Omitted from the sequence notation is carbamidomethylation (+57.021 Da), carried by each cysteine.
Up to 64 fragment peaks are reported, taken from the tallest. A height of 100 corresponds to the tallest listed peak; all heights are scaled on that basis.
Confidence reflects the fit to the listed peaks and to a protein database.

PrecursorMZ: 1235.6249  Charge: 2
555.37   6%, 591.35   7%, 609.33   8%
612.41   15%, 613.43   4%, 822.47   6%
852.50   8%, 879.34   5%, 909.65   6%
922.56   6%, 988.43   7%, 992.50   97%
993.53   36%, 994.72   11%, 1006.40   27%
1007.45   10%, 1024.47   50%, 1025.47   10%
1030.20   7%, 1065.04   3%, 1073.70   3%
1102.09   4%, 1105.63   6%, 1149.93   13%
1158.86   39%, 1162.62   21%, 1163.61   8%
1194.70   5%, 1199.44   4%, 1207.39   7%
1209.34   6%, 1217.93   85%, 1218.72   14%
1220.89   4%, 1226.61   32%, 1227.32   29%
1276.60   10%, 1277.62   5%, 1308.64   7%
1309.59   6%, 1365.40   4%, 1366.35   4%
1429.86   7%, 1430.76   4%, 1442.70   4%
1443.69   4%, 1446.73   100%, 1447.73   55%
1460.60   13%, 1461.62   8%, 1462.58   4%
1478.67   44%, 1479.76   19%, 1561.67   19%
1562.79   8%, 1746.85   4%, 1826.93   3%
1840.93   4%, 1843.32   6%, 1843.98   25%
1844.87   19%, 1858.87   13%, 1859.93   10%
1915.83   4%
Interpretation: GPP(ox)GSAGAP(ox)GKDGLNGLP(ox)GPIGP(ox)P(ox)GPR
Confidence in the match: 0.25
Runners-up: GPP(ox)GSAGAP(ox)GKDGLNGLP(ox)GPIGP(ox)PGP(ox)R (prob. 0.25); GP(ox)P(ox)GSAGAPGKDGLNGLP(ox)GPIGP(ox)P(ox)GPR (prob. 0.10); GP(ox)P(ox)GSAGAPGKDGLNGLP(ox)GPIGP(ox)PGP(ox)R (prob. 0.10)
Measured neutral mass: 2469.235 Da
Identified fragments, taking the likeliest candidate: 555.37 y5; 612.41 y6; 613.43 y6 M+1; 822.47 y8; 879.34 y9; 992.50 y10; 993.53 y10 M+1; 1006.40 b12-H2O; 1024.47 b12; 1025.47 b12 M+1; 1030.20 y22++; 1073.70 y23++; 1102.09 y24++; 1105.63 y11; 1158.86 y25++; 1162.62 y12; 1163.61 y12 M+1; 1194.70 b14; 1226.61 prec-H2O++; 1276.60 y13; 1277.62 y13 M+1; 1308.64 b15; 1309.59 b15 M+1; 1429.86 y15-NH3; 1430.76 y15-NH3 M+1; 1446.73 y15; 1447.73 y15 M+1; 1460.60 b17-H2O; 1478.67 b17; 1479.76 b17 M+1; 1561.67 y16; 1562.79 y16 M+1; 1746.85 y18; 1840.93 b21-H2O; 1858.87 b21; 1859.93 y19; 1915.83 b22

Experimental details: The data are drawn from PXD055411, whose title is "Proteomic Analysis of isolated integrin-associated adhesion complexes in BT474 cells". Species of origin: Homo sapiens. The instrument was LTQ FT. The fragment scans are low resolution (about ±0.5 m/z).